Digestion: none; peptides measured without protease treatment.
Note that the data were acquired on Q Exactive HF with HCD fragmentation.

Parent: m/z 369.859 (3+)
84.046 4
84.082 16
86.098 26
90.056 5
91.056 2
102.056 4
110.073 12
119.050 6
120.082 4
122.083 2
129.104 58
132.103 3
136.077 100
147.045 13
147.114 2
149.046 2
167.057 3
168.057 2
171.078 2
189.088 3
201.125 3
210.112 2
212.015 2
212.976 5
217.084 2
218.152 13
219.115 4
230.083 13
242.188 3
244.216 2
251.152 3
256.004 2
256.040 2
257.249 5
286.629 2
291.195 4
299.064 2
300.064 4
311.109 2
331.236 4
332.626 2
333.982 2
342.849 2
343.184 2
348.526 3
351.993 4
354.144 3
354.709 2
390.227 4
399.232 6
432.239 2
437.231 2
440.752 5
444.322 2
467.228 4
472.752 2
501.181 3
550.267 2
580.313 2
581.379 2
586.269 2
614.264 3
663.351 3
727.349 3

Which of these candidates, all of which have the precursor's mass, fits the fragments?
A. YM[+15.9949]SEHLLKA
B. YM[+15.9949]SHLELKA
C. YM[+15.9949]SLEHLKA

YM[+15.9949]SEHLLKA (A). Tally of matched b and y ions: 10 for A, 6 for B and 6 for C.

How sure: 0.99
Peak identities: {"immonium E-H2O": 84.046, "immonium K-NH3": 84.082, "immonium L/I": 86.098, "y1+": 90.056, "immonium E": 102.056, "immonium H": 110.073, "immonium Y": 136.077, "int SE-CO": 189.088, "y2-NH3+": 201.125, "int SE": 217.084, "y2+": 218.152, "int LK": 242.188, "int HL": 251.152, "y5++": 291.195, "b2+": 311.109, "y3+": 331.236, "b5++": 332.626, "precursor-CH4SO+++": 348.526, "int SEH": 354.144, "y7-H2O++": 390.227, "y7++": 399.232, "y8-CH4SO++": 440.752, "y4+": 444.322, "int SEHL": 467.228, "y8++": 472.752, "int M[+15.9949]SEH": 501.181, "y5+": 581.379}